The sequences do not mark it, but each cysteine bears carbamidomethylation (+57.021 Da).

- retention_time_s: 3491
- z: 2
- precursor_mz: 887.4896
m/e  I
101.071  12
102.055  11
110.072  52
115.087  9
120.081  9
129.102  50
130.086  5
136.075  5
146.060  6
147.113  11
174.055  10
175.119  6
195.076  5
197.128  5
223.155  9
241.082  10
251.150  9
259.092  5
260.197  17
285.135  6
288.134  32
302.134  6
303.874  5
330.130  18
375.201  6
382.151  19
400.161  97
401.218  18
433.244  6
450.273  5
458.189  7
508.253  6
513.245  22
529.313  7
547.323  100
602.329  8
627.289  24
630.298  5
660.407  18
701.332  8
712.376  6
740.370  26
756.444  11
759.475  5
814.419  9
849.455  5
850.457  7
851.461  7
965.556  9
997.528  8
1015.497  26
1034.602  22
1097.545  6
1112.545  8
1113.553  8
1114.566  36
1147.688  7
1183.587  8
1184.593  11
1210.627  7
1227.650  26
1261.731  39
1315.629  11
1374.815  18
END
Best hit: DFHINLFQVLPW[+3.9949]LK 90%
Chemical formula: C87H128N20O20 | Cleavages seen: 11 of 13 | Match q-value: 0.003 | From protein: Complement factor B (CFB, P00751) | Position in protein: 740-753 | Organism: Homo sapiens | Observed mass: 1772.965 Da
Peak labels:
- 101.071: immonium Q
- 110.072: immonium H
- 120.081: immonium F
- 129.102: y1-18
- 130.086: y1-17
- 147.113: y1
- 223.155: internal-HI-28
- 251.150: internal-HI
- 260.197: y2
- 285.135: internal-FH
- 288.134: internal-PW[+3.9949]
- 375.201: internal-NLF
- 382.151: b3-18
- 400.161: b3
- 401.218: internal-LPW[+3.9949]
- 433.244: y3-17
- 450.273: y3
- 508.253: b8^2
- 513.245: b4
- 529.313: y4-18
- 547.323: y4
- 627.289: b5
- 660.407: y5
- 712.376: a6
- 740.370: b6
- 756.444: y12^2
- 759.475: y6
- 1015.497: b8
- 1034.602: y8
- 1097.545: b9-17
- 1114.566: b9
- 1147.688: y9
- 1210.627: b10-17
- 1227.650: b10
- 1261.731: y10
- 1374.815: y11

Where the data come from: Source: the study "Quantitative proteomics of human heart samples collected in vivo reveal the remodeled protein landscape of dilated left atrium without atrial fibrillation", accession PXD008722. This one is from Homo sapiens. Recorded for this sample: material: right atrium biopsy; clinical group: mitral valve regurgitation; fraction: 7. Proteolytic enzyme: trypsin. Note that the data were acquired on Q Exactive with HCD fragmentation.